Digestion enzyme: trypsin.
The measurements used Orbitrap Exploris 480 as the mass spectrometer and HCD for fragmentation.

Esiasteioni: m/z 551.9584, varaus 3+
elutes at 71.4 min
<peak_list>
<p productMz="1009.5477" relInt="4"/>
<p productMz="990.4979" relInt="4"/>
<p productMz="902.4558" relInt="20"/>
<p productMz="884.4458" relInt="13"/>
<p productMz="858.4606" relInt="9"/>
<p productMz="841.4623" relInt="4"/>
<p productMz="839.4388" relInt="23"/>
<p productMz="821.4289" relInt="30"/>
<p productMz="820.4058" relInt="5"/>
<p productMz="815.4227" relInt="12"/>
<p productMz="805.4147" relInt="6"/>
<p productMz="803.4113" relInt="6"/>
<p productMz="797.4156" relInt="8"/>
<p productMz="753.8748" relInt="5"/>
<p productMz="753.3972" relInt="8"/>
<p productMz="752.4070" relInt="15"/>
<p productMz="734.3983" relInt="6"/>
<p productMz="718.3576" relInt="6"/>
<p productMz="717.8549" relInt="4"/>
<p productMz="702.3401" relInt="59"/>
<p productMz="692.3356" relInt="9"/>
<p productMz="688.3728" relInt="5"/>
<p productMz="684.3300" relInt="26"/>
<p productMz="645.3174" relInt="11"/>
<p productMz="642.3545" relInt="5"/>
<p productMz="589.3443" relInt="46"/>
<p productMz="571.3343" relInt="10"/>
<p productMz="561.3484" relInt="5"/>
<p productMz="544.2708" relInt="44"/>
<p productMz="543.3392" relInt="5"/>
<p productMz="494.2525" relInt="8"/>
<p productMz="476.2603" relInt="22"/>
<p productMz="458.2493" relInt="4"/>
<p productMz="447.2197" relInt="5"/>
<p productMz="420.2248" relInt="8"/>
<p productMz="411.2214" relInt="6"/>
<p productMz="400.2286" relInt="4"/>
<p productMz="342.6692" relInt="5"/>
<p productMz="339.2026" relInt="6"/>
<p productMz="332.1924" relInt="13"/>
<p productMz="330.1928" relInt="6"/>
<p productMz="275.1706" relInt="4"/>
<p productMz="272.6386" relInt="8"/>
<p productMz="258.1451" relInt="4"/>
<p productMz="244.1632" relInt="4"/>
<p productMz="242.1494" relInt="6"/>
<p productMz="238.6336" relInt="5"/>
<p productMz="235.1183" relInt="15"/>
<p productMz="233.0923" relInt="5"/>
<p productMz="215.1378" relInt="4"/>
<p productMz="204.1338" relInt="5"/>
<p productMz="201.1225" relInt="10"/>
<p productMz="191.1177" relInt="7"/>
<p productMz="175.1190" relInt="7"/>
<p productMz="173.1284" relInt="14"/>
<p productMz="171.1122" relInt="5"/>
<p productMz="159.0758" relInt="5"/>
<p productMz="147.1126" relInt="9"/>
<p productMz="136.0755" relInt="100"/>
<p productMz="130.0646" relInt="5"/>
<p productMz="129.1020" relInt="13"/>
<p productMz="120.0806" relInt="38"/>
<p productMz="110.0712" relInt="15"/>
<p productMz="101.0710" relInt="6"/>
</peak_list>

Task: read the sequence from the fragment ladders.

Precursor neutral mass is 1652.853 Da (m/z 551.9584, charge state 3+).

Reading from the C-terminal end, the y series starts at water plus a proton (19.018):
y1 147.1126: +128.0948 = K
y2 275.1706: +128.0580 = Q
y3 332.1924: +57.0218 = G
y4 447.2197: +115.0273 = a mass that would fit D
y5 544.2708: +97.0511 = P
y6 645.3174: +101.0466 = T
y7 702.3401: +57.0227 = G
y8 815.4227: +113.0826 = L/I
y9 902.4558: +87.0331 = S
Whole peptide (MH+) minus the last y ion: 751.40 = unidentified residues

b ladder (N-terminus first), start = proton (1.007):
b2 235.1183: +234.1110 = a gap that fits A + Y, or F + S, or H + P (order open)
b4 476.2603: +241.1420 = a gap that fits L/I + Q (order open)
b5 589.3443: +113.0840 = L/I
b6 752.4070: +163.0627 = Y
b7 839.4388: +87.0318 = S
b9 1009.5477: +170.1089 = a gap that fits A + V, or G + L/I (order open)

So far the sequence reads [234.1110][241.1420]LYSLGTP[115.0273]GQK, with masses in place of the unread parts. I and L are not distinguished.

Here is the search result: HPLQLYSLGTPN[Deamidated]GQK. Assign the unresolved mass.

234.1110 = HP (calculated 234.112)
241.1420 = LQ (calculated 241.143)
115.0273 = N[Deamidated] (calculated 115.027)
Peptide mass: 1652.852 Da (calculated).

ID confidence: 0.99
Peak annotations: imm(Q) 101.0710, imm(H) 110.0712, y1-H2O 129.1020, imm(Y) 136.0755, y1 147.1126, GT internal 159.0758, LG internal 171.1122, SL-CO internal 173.1284, SL internal 201.1225, b2 235.1183, b4^2 238.6336, LQ internal 242.1494, y2-NH3 258.1451, y5^2 272.6386, y2 275.1706, b3-H2O 330.1928, y3 332.1924, PLQ internal 339.2026, y7-H2O^2 342.6692, b7-H2O^2 411.2214, b7^2 420.2248, y4 447.2197, b4-H2O 458.2493, b4 476.2603, y5 544.2708, a5 561.3484, b5-H2O 571.3343, b5 589.3443, y6 645.3174, y7-H2O 684.3300, y7 702.3401, b6-H2O 734.3983, b6 752.4070, y8-H2O 797.4156, y8 815.4227, b7-H2O 821.4289, b7 839.4388, y9-H2O 884.4458, y9 902.4558, b9 1009.5477